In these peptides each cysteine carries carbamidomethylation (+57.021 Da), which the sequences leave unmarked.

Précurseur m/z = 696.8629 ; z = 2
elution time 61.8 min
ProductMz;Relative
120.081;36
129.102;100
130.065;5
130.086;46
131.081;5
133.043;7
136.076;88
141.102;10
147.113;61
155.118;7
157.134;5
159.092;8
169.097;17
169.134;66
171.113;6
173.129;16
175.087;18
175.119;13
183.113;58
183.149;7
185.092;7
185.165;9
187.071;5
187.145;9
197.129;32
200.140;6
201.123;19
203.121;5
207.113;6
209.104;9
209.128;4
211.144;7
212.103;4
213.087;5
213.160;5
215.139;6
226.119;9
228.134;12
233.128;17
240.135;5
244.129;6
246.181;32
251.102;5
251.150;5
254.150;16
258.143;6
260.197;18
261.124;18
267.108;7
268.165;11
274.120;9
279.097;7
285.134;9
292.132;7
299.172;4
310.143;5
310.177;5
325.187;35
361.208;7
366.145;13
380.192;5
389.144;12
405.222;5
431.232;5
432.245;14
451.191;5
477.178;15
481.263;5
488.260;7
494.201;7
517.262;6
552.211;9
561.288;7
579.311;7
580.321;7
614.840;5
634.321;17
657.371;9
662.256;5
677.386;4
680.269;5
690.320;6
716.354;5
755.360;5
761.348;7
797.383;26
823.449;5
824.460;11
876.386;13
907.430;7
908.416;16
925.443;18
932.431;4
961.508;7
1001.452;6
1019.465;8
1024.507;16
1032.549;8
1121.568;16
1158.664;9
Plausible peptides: {"ISAPVQYW(+15.99)ADVK": "high, 90%"}
Mods: oxidation on W8 | Elemental formula: C65H97N15O19 | Monoisotopic mass: 1391.7085 Da | Matched intensity: 51% | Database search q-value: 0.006 | From protein: Galactose/glucose-binding lipoprotein (mglB, Q73KK1) | Residues: 280-291
Assignments:
147.113: y1
246.181: y2
361.208: y3
432.245: y4
634.321: y5
797.383: y6
925.443: y7
1024.507: y8
1121.568: y9
561.288: y9++
201.123: b2
129.102: y1-H2O
130.086: y1-NH3
907.430: y7-H2O
908.416: y7-NH3
183.113: b2-H2O
254.150: b3-H2O
579.311: b6-NH3
173.129: a2
268.165: int APV
325.187: int PVQ
389.144: int W(+15.99)AD
494.201: int QYW(+15.99)
552.211: int YW(+15.99)AD
690.320: int PVQYW(+15.99)
136.076: imm. Y
159.092: imm. W

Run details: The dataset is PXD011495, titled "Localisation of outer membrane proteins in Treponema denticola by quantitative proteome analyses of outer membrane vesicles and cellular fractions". The material is from Treponema denticola ATCC 35405. SDS-PAGE for 6 min, in-gel trypsin digestion, Orbitrap (Q Exactive) LC-MS/MS, label-free quantification with MaxQuant. Conditions of this sample: strain: ATCC 35405. Enzyme: trypsin. The mass spectrometer used for acquisition was Q Exactive.